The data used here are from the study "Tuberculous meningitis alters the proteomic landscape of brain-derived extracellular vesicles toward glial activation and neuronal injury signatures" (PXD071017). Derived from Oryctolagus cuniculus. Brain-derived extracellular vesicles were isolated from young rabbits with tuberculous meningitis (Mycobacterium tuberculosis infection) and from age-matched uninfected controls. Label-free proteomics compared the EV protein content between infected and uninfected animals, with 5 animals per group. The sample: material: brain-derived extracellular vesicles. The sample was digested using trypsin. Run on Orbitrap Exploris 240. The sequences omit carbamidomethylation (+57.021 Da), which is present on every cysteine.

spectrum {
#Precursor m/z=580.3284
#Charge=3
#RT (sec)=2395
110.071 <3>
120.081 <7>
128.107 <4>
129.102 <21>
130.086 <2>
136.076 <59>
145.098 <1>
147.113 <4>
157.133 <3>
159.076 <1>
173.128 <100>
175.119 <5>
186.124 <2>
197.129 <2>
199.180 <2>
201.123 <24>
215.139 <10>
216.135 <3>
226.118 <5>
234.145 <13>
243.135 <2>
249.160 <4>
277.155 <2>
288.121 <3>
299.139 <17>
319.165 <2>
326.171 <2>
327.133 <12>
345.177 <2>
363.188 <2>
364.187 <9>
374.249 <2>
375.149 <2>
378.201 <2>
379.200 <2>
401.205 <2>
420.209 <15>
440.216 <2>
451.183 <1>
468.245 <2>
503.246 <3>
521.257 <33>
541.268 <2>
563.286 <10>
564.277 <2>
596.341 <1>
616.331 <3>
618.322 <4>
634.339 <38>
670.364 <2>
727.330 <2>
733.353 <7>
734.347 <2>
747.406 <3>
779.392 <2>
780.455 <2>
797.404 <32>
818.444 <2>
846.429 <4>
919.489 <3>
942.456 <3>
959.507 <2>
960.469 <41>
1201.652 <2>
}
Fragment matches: y1 175.119; y3 374.249; y5 618.322; y6 733.353; y7 846.429; y8 959.507; y10 1201.652; b7 780.455; b4-NH3++ 197.129; a2 157.133
Best match: ALKPQLELIDEDAKR (confidence 0.90)
Modifications: none
Mass error: +0.5 ppm
Explained intensity: 6%
Cleavages seen: 7 of 14
Source protein: Microtubule associated protein 1B (MAP1B, A0A5F9DI35)
Residues: 737-751
Taxon: Oryctolagus cuniculus
Measured neutral mass: 1737.963 Da
Order not shown by the fragments: A1-Q5, L6-E7, E11-D12, A13-K14
Probably co-isolated: SIYYITGESK/2 at m/z 580.79, with y1 147.113; b2 201.123; y2 234.145; y3 363.188; b3 364.187; y4 420.209; y5 521.257; y6 634.339; y7 797.404; y8 960.469